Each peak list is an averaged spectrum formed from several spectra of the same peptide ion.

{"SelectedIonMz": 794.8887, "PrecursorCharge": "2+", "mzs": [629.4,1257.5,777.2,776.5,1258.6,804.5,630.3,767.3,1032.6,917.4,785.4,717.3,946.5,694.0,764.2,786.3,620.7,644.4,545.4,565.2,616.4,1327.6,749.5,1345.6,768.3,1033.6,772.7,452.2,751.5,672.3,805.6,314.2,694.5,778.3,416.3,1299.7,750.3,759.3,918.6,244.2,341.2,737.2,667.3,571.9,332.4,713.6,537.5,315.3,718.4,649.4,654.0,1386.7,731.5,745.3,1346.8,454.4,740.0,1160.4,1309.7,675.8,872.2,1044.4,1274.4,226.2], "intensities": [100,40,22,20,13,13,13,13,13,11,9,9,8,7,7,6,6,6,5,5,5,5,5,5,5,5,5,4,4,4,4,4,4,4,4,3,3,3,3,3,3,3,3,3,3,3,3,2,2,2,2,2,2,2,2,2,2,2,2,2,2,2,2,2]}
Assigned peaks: 244.2 [y2 +PK] | 416.3 [y4 +TA] | 545.4 [y5 +E] | 616.4 [y6 +A] | 717.3 [y7 +T] | 804.5 [y8 +S] | 917.4 [y9 +L] | 1032.6 [y10 +D] | 1257.5 [y12 +PQ] | 629.4 [y12++] | 1386.7 [y13 +E] | 694.0 [y13++] | 672.3 [b6] | 785.4 [b7 +L] | 1044.4 [b10 +STA] | 1345.6 [b13 +ETA] | 226.2 [y2-H2O] | 314.2 [b3-H2O] | 767.3 [b7-H2O] | 1327.6 [b13-H2O] | 644.4 [a6] | 718.4 [y7 iso1] | 805.6 [y8 iso1] | 918.6 [y9 iso1] | 1033.6 [y10 iso1] | 1258.6 [y12 iso1]
Peptide: TTEPQDLSTAETAPK
Probability: 99%
Modifications: none
Elemental formula: C66H109N17O28
Calculated mass: 1587.7628 Da
Cleavages seen: 10 of 14
Source protein: Pre-mRNA polyadenylation factor fip1 (SPAC22G7.10, Q09801)
Protein positions: 90-104
Residues whose order the peaks leave open: P4-Q5, T12-A13, P14-K15

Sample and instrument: Taxon: Schizosaccharomyces pombe. Ion dissociation was performed by CID. Fragments were measured at unit resolution, so match them within 0.5 m/z.